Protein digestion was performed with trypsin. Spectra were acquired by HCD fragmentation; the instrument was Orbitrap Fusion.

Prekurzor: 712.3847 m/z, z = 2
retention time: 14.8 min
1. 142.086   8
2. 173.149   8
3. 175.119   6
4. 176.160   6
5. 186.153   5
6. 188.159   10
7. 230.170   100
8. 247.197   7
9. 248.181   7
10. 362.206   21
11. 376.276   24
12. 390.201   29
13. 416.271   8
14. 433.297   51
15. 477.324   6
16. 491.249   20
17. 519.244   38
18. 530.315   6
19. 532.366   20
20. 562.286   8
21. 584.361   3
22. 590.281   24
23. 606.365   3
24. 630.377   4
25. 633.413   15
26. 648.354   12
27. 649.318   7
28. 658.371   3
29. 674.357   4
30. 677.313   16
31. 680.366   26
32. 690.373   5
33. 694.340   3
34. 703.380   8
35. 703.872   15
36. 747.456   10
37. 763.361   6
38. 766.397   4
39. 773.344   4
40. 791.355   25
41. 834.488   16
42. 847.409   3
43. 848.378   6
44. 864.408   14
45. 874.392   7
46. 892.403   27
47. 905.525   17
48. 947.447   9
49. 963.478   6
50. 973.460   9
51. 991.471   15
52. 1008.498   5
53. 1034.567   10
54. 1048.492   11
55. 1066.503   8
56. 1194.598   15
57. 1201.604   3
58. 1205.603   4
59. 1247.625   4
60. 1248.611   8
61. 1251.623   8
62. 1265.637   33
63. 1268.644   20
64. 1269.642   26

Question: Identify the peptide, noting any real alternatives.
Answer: (+229.16)-C(+57.02)EASNTVGK(+229.16) - 99%

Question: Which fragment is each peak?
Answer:
376.276	y1
433.297	y2
532.366	y3
633.413	y4
747.456	y5
834.488	y6
905.525	y7
1034.567	y8
390.201	b1
519.244	b2
590.281	b3
677.313	b4
791.355	b5
892.403	b6
991.471	b7
1048.492	b8
416.271	y2-NH3
773.344	b5-H2O
874.392	b6-H2O
973.460	b7-H2O
362.206	a1
491.249	a2
562.286	a3
649.318	a4
763.361	a5
864.408	a6
963.478	a7
703.380	parent-H2O^2+
703.872	parent-NH3^2+
230.170	cleaved tag

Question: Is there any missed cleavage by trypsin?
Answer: Missed cleavages: none.